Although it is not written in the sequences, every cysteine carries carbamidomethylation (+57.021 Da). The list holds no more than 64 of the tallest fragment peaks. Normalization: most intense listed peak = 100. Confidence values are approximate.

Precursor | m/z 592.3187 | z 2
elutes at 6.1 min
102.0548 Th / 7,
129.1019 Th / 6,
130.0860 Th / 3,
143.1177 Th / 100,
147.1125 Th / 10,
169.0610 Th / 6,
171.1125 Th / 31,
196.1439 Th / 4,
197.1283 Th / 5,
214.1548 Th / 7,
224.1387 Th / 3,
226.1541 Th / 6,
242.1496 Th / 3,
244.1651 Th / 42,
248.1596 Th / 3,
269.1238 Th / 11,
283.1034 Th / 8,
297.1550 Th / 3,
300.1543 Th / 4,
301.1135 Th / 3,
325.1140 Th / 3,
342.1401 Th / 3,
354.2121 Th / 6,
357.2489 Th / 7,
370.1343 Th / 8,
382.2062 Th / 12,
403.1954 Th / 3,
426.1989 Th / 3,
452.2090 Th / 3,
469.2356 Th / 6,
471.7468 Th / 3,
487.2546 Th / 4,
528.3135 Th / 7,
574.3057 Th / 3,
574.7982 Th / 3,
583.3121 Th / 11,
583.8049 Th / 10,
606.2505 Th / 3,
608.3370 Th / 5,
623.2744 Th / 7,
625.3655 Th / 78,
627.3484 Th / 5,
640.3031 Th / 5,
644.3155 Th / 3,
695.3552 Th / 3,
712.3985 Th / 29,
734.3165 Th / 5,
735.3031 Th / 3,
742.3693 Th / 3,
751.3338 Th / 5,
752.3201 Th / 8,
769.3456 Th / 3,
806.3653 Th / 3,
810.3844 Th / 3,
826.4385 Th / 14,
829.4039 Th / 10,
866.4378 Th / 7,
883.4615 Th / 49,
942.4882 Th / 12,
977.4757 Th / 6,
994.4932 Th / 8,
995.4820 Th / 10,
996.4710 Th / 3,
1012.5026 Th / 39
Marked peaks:
m/z 102.0548: imm E
m/z 129.1019: y1-H2O
m/z 130.0860: y1-NH3
m/z 147.1125: y1
m/z 214.1548: a2
m/z 224.1387: b2-H2O
m/z 242.1496: b2
m/z 248.1596: y2
m/z 403.1954: b7-H2O++
m/z 471.7468: y8++
m/z 583.3121: precursor-H2O++
m/z 583.8049: precursor-NH3++
m/z 627.3484: y5
m/z 742.3693: y6
m/z 806.3653: b7-NH3
m/z 829.4039: y7
m/z 942.4882: y8
ID: QLLSDHELTK [90%]
Chemical formula: C51H86N14O18
Theoretical neutral mass: 1182.6245 Da
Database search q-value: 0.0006
Observed mass: 1182.623 Da
Stretches of unproven order: Q1-L2, H6-L8

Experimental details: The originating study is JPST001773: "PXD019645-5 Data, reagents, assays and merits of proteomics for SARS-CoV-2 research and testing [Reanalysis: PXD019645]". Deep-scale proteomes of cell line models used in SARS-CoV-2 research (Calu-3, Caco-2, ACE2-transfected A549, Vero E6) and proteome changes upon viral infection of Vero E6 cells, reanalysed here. Digestion of the proteins employed trypsin. Instrument of acquisition: Orbitrap Fusion Lumos.